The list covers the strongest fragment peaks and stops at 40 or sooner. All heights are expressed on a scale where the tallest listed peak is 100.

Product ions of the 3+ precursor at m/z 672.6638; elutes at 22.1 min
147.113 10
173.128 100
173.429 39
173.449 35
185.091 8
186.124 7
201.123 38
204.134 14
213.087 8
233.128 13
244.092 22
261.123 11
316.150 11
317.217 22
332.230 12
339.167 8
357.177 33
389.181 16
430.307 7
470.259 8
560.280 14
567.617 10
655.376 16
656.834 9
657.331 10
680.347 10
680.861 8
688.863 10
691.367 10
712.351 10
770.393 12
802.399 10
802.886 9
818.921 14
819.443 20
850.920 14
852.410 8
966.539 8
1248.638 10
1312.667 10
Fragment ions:
  147.113 y1+
  173.128 a2+
  185.091 int. DP-CO
  186.124 int. GK
  201.123 b2+
  213.087 int. DP
  233.128 int. PY-CO
  261.123 int. PY
  316.150 b3+
  332.230 y3+
  389.181 int. PYQ
  567.617 y14+++
  656.834 y11++
  657.331 y11++ iso1
  691.367 y6+
  712.351 y12-NH3++
  770.393 y13-CH4SO++
  802.399 y13++
  818.921 y14-CH4SO++
  819.443 y7+
  850.920 y14++
  966.539 y8+
  1312.667 y11+
Best match: SLDPYQAM(ox)QFKTEEGKK
Certainty: 0.98
Modified residues: oxidation on M8 | Elemental formula: C88H138N22O30S | Error: +1.3 ppm | Share of listed intensity explained: 57% | Bond coverage: 9 of 16 | From protein: Peptidyl-prolyl isomerase (CD630_13570, Q18BM5) | Position in protein: 25-41 | Neutral mass: 2014.970 Da | Order not fixed by the main ion series: S1-L2, Y5-Q6, A7-Q9, T12-E14, G15-K16

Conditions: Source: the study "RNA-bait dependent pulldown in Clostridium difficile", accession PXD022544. Origin (species): Clostridioides difficile 630. Conditions of this sample: strain: 630; material: cell lysate; extract: RNA-bait pull-down eluate (streptavidin beads). The protease here was trypsin. Acquired on Orbitrap Fusion with HCD.